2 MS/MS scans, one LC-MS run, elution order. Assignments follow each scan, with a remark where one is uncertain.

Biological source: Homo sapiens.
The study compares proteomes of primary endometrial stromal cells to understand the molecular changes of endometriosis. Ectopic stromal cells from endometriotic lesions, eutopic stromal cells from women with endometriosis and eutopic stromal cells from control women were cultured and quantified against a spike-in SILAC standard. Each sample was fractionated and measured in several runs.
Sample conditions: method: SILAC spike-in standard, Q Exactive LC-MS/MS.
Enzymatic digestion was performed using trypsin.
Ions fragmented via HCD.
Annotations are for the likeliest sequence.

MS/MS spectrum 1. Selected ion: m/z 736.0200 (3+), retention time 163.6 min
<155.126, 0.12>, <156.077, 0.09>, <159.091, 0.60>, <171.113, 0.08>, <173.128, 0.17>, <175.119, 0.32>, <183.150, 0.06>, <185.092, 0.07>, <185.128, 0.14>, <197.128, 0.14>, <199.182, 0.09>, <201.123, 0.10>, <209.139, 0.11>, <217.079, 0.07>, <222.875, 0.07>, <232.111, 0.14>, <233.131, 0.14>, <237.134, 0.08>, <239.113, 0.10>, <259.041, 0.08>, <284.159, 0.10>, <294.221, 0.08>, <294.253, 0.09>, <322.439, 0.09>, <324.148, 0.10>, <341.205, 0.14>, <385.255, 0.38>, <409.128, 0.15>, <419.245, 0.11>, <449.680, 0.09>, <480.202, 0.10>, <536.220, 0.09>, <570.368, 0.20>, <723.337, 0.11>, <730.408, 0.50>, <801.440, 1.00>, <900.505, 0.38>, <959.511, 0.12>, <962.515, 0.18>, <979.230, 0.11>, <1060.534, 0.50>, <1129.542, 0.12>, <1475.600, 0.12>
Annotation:
175.119: y1
385.255: y3
570.368: y5
730.408: y6
801.440: y7
900.505: y8
1060.534: y9
536.220: b4-17
171.113: internal VA
209.139: internal HV-28
237.134: internal HV
159.091: imm(W)
Ranked matches:
- QTWHVSC(+57.02)FVC(+57.02)VAC(+57.02)GKPIR selected as M+1, favoured, 75%
- Q(+0.98)TWHVSC(+57.02)FVC(+57.02)VAC(+57.02)GKPIR, outside chance, 10%
The extra dalton could be deamidation or an isotope peak.
Protein match: PDZ and LIM domain protein 5 (PDLIM5, Q96HC4)

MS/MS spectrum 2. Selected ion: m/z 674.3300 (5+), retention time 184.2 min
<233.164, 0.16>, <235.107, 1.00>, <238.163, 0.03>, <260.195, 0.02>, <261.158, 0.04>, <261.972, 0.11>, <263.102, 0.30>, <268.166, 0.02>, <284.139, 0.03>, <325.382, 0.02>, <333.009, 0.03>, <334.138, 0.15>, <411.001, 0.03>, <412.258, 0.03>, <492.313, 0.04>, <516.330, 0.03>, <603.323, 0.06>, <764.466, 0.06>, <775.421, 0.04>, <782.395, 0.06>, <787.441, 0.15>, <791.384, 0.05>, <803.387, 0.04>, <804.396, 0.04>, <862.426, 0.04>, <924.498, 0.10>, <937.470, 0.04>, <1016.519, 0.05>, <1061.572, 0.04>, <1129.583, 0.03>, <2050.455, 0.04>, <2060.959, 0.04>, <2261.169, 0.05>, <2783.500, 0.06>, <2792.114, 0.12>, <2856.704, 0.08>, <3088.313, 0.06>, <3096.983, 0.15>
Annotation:
603.323: y5
787.441: y7
924.498: y8
1061.572: y9
263.102: b2
334.138: b3
235.107: a2
Ranked matches:
- DFAVLEDHTLAHSLQEQ(+0.98)EIEHHLASNVQR, outside chance, 25%
- DFAVLEDHTLAHSLQ(+0.98)EQEIEHHLASNVQR, outside chance, 25%
- DFAVLEDHTLAHSLQEQEIEHHLASNVQR selected as M+1, outside chance, 10%
- something else, uncertain, 40%